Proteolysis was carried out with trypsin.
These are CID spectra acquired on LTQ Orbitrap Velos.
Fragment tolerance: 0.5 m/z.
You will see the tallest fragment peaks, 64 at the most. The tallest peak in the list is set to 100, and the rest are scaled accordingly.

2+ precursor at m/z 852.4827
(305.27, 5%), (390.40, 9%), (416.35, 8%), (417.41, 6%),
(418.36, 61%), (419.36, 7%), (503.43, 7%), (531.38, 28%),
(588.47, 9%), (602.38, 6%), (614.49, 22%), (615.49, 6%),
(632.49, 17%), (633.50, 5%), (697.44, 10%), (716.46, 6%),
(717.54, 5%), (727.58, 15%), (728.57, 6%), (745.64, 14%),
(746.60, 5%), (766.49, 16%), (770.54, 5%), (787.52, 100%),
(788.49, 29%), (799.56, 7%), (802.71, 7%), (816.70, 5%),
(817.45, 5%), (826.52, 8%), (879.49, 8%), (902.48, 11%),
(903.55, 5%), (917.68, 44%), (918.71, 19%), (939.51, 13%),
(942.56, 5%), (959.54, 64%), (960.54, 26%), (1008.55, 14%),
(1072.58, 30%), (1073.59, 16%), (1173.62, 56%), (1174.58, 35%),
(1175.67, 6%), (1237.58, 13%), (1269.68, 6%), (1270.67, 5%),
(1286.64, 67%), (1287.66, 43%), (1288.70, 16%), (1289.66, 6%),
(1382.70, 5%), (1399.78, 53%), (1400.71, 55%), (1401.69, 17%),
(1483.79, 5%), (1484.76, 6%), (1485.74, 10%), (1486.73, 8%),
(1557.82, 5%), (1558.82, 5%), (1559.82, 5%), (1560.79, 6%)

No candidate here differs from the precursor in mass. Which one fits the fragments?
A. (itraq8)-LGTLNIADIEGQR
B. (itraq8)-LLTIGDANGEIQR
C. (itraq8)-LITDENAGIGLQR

The answer is B, (itraq8)-LLTIGDANGEIQR.

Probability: 99%
Peak annotations: y3 +IQR (416.35); y5 +GE (602.38); y6 +N (716.46); y7 +A (787.52); y8 +D (902.48); y9 +G (959.54); y10 +I (1072.58); y11 +T (1173.62); y12 +L (1286.64); b1 +(itraq8)-L (418.36); b2 +L (531.38); b3 +T (632.49); b4 +I (745.64); b5 +G (802.71); b6 +D (917.68); y7-NH3 (770.54); y9-NH3 (942.56); y12-NH3 (1269.68); b3-H2O (614.49); b4-H2O (727.58); a1 (390.40); a2 (503.43); b1 13C (419.36); b3-H2O 13C (615.49); b3 13C (633.50); b4-H2O 13C (728.57); b4 13C (746.60); y7 13C (788.49); y8 13C (903.55); b6 13C (918.71); y9 13C (960.54); y10 13C (1073.59); y11 13C (1174.58); y12 13C (1287.66)